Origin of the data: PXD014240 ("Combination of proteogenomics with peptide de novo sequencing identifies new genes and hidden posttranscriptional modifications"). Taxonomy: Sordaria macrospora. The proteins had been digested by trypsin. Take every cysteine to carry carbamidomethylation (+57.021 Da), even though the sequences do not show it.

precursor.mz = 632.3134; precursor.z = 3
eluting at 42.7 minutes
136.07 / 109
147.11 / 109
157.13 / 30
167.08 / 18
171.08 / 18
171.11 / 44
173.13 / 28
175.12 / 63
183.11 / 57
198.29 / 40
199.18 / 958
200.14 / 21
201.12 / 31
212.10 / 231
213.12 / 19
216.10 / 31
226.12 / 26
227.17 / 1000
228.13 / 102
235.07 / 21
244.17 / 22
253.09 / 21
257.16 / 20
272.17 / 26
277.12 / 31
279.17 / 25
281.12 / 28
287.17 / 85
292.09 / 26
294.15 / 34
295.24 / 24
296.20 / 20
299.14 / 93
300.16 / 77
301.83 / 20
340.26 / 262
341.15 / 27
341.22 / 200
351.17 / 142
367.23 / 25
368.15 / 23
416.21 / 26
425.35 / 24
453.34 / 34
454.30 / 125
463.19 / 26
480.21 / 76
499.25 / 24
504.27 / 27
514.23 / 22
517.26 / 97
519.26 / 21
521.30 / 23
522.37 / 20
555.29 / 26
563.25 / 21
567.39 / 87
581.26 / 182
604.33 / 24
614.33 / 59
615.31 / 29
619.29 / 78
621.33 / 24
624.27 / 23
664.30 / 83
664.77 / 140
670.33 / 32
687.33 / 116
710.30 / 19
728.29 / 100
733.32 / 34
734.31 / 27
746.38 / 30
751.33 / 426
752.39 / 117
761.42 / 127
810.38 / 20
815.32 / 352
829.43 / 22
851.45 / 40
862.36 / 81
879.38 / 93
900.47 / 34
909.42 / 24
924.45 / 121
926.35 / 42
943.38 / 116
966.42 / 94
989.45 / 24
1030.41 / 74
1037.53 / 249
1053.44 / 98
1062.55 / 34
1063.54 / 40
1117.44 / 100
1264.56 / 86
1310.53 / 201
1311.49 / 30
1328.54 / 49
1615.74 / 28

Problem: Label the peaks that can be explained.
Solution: 147.11 y1+; 199.18 a2+; 200.14 internal-LN-CO; 212.10 internal-NP; 216.10 internal-SQ; 227.17 b2+; 228.13 internal-LN; 235.07 internal-SM(+15.99); 277.12 y2-NH3+; 281.12 internal-PNS-H2O; 287.17 y3-CH4SO+; 294.15 y2+; 299.14 internal-PNS; 340.26 b3+; 341.22 internal-ILN; 351.17 y3+; 416.21 y4-CH4SO+; 425.35 a4+; 453.34 b4+; 454.30 internal-LILN; 480.21 y4+; 514.23 internal-PNSSQ; 517.26 y5-CH4SO+; 563.25 y5-H2O+; 567.39 b5+; 581.26 y5+; 664.30 y6-CH4SO+; 664.77 y12++; 728.29 y6+; 751.33 y7-CH4SO+; 815.32 y7+; 879.38 y8-CH4SO+; 926.35 y8-NH3+; 943.38 y8+; 966.42 y9-CH4SO+; 1030.41 y9+; 1053.44 y10-CH4SO+; 1117.44 y10+; 1310.53 y12-H2O+; 1328.54 y12+

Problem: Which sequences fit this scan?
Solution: ILILNPNSSQSM(+15.99)TEGM(+15.99)K
Reliability: 99%

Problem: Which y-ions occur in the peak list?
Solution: y1, y2, y3, y4, y5, y6, y7, y8, y9, y10 and y12.

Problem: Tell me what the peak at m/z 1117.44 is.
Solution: m/z 1117.44 is due to y10+, that is, the last 10 residues (SSQSMTEGMK), charge 1+.